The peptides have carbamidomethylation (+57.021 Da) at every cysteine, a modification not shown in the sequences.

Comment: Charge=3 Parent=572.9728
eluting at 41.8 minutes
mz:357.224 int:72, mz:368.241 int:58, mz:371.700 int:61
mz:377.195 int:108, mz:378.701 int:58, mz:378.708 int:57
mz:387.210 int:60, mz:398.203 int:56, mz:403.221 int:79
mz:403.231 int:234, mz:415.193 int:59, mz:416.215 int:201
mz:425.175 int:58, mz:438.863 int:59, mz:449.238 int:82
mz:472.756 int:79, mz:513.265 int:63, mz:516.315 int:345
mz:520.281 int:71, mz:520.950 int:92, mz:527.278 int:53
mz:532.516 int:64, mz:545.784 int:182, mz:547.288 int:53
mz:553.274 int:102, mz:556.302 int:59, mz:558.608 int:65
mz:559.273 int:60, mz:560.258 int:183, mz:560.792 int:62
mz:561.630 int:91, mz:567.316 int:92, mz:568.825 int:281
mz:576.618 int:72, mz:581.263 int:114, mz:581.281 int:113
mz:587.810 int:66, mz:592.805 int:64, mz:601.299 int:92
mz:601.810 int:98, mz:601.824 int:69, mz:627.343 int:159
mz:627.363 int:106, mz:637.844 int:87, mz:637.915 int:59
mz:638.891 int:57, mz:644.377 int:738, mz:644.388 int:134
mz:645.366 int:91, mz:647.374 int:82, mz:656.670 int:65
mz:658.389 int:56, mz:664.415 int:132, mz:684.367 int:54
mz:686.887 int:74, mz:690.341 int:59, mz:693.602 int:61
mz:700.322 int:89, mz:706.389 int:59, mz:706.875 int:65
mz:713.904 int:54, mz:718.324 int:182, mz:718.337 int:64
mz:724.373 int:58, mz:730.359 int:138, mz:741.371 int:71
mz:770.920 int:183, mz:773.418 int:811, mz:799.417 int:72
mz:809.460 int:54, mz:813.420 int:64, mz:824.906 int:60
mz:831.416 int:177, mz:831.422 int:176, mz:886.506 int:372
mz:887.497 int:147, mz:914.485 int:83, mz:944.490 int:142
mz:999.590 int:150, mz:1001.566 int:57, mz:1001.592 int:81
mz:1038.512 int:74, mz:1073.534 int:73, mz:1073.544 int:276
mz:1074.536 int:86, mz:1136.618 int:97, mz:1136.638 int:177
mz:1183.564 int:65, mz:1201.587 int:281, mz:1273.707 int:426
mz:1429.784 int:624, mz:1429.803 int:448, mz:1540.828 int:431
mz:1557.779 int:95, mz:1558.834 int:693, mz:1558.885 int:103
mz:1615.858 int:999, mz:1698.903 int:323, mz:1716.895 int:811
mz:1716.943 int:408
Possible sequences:
  TGEGVHHLLEQIVER, 99%
Mods: none
Molecular formula: C74H121N23O24
Calculated mass: 1715.8955 Da
Mass error: +0.6 ppm
Backbone bonds with an ion: 12 of 14
Source protein: Elongation factor 4 (lepA, A0A3M7LFE7)
Observed mass: 1715.897 Da
Peak assignments:
  378.701 y6-NH3(2+)
  387.210 y6(2+)
  403.231 y3
  416.215 b8(2+)
  472.756 b9(2+)
  516.315 y4
  520.281 y13(3+)
  553.274 a6
  568.825 y9(2+)
  581.263 b6
  601.299 b11(2+)
  627.343 y5-NH3
  644.377 y5
  686.887 y11(2+)
  700.322 b7-H2O
  706.389 y12-H2O(2+)
  706.875 y12-NH3(2+)
  718.324 b7
  770.920 y13-H2O(2+)
  773.418 y6
  799.417 y14-H2O(2+)
  831.416 b8
  886.506 y7
  944.490 b9
  999.590 y8
  1073.534 b10
  1074.536 b10 M+1
  1136.638 y9
  1183.564 b11-H2O
  1201.587 b11
  1273.707 y10
  1429.784 y12
  1540.828 y13-H2O
  1558.834 y13
  1615.858 y14
  1716.895 p

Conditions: Organism: Chryseobacterium nematophagum. Experimental condition: material: culture supernatant (secreted proteins); genotype: wild type; time: overnight culture; extract: TCA precipitation. Protein cleavage by trypsin. Spectra from timsTOF HT.